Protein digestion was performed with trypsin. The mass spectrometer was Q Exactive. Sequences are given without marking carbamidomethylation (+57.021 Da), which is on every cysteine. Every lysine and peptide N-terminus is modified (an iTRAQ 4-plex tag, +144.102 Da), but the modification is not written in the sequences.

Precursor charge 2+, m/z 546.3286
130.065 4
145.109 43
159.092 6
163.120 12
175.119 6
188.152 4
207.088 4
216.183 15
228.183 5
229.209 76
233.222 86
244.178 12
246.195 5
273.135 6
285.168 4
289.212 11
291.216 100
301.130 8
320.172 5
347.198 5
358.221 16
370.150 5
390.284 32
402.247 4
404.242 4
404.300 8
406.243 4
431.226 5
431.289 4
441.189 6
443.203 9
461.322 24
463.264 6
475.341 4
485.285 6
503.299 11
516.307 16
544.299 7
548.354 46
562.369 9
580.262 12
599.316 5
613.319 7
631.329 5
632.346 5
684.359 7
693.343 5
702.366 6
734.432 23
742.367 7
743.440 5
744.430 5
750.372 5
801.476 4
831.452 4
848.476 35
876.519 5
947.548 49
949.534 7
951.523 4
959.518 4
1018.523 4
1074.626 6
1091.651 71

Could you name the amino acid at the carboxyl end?
Lysine, i.e. K.

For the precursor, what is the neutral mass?
1090.643 Da; that is (m/z − 1.00728) times 2.

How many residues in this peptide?
A total of 7 residues.

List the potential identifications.
VNWSAVK
Confidence: very high
Competing matches: none in contention

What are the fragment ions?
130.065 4 unassigned
145.109 43 intact tag
159.092 6 immonium W
163.120 12 unassigned
175.119 6 unassigned
188.152 4 unassigned
207.088 4 unassigned
216.183 15 a1
228.183 5 unassigned
229.209 76 unassigned
233.222 86 unassigned
244.178 12 b1
246.195 5 unassigned
273.135 6 unassigned
285.168 4 unassigned
289.212 11 unassigned
291.216 100 y1
301.130 8 unassigned
320.172 5 unassigned
347.198 5 unassigned
358.221 16 b2
370.150 5 unassigned
390.284 32 y2
402.247 4 unassigned
404.242 4 unassigned
404.300 8 unassigned
406.243 4 unassigned
431.226 5 unassigned
431.289 4 unassigned
441.189 6 unassigned
443.203 9 unassigned
461.322 24 y3
463.264 6 unassigned
475.341 4 unassigned
485.285 6 unassigned
503.299 11 unassigned
516.307 16 a3
544.299 7 b3
548.354 46 y4
562.369 9 unassigned
580.262 12 unassigned
599.316 5 unassigned
613.319 7 b4-H2O
631.329 5 b4
632.346 5 unassigned
684.359 7 b5-H2O
693.343 5 unassigned
702.366 6 b5
734.432 23 y5
742.367 7 unassigned
743.440 5 unassigned
744.430 5 unassigned
750.372 5 unassigned
801.476 4 unassigned
831.452 4 y6-NH3
848.476 35 y6
876.519 5 unassigned
947.548 49 unassigned
949.534 7 unassigned
951.523 4 unassigned
959.518 4 unassigned
1018.523 4 unassigned
1074.626 6 unassigned
1091.651 71 precursor